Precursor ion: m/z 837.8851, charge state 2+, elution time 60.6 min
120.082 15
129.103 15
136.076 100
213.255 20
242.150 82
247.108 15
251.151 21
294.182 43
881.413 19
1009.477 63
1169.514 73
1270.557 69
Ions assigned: 294.182 (y2); 881.413 (y7); 1009.477 (y9); 1169.514 (y10); 1270.557 (y11); 242.150 (b3); 129.103 (y1-H2O); 120.082 (imm F); 136.076 (imm Y)
First choice: AGLYTC[+57.0215]GAC[+57.0215]NAELFK
Chance of being right: 90%
Chemical formula: C72H111N19O23S2; Explained intensity: 90%; Bond coverage: 6 of 14; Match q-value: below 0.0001; Source protein: Peptide-methionine (R)-S-oxide reductase MsrB (msrB, A0ACD4B375); Protein positions: 43-57; Residues whose order the peaks leave open: A1-L3, G7-A8, C9-L13, F14-K15

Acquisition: Species: Microbacterium sp. Proteins were separated by SDS-PAGE, gel bands were excised and digested with trypsin, and peptides were analysed by nanoLC-MS/MS with a 180-min gradient on a Q Exactive HF. Sample details: strain: HG3. The protease used was trypsin. What were the spectra measured on? Q Exactive HF.